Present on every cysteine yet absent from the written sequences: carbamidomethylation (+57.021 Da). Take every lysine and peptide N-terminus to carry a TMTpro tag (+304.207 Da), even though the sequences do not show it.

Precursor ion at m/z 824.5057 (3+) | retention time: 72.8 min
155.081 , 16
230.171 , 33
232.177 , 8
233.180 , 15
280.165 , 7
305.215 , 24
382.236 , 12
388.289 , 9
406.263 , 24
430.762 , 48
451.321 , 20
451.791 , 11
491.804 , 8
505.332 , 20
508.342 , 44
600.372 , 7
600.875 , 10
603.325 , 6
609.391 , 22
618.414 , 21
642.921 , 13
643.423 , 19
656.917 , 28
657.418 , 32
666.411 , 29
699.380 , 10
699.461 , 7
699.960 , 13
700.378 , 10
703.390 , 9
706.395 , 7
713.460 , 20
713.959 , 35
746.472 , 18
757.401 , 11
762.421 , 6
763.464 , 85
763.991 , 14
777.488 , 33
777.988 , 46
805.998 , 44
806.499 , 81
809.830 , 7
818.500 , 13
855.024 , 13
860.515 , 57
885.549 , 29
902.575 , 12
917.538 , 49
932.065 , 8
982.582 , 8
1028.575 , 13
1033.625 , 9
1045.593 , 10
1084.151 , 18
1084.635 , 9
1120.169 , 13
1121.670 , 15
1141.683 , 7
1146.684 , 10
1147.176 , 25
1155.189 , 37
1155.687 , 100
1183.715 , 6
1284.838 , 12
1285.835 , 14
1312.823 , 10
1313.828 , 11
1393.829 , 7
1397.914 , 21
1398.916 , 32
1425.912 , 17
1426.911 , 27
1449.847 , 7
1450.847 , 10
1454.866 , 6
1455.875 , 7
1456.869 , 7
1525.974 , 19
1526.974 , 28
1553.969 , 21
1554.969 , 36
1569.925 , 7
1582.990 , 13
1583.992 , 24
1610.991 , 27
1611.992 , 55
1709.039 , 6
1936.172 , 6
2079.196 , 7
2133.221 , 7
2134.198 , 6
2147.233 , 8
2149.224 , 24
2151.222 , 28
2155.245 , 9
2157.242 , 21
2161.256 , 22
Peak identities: 451.32: y1; 508.34: y2; 609.39: y3; 666.41: y4; 763.46: y5; 382.24: y5++; 860.52: y6; 430.76: y6++; 917.54: y7; 1045.59: y8; 406.26: b1; 505.33: b2; 618.41: b3; 746.47: b4; 902.58: b5; 451.79: b5++; 600.37: b8++; 1312.82: b9; 656.92: b9++; 1425.91: b10; 713.46: b10++; 1553.97: b11; 777.49: b11++; 1610.99: b12; 806.00: b12++; 1028.58: y8-NH3; 1454.87: y12-NH3; 885.55: b5-NH3; 491.80: b6-NH3++; 1284.84: a9; 1397.91: a10; 1525.97: a11; 1582.99: a12; 818.50: prec-NH3+++; 305.22: intact tag; 600.88: b8++ 13C; 657.42: b9++ 13C; 713.96: b10++ 13C; 777.99: b11++ 13C; 806.50: b12++ 13C; 1285.84: a9 13C; 1313.83: b9 13C; 1398.92: a10 13C; 1426.91: b10 13C; 1455.88: y12-NH3 13C; 1456.87: y12-NH3 13C2; 1526.97: a11 13C; 1554.97: b11 13C; 1583.99: a12 13C; 1611.99: b12 13C
Candidate: TVLQRPLSLIQGPPGTGK as its M+1 isotope
P(correct): 90%
Modified residues: only the fixed ones; Elemental formula: C99[13C]14H194N26[15N]4O30; Neutral mass: 2470.495 Da (M+1 peak); Residues whose order the peaks leave open: P6-S8

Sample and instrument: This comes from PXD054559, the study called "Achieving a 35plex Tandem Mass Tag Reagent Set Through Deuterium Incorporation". The biological material was derived from Homo sapiens. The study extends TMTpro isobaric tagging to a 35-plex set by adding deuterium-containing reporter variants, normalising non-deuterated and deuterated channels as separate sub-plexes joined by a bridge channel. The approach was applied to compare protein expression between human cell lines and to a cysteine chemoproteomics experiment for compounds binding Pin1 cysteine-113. Recorded for this sample: material: cells. Enzyme: trypsin. MS2 fragmentation method: HCD.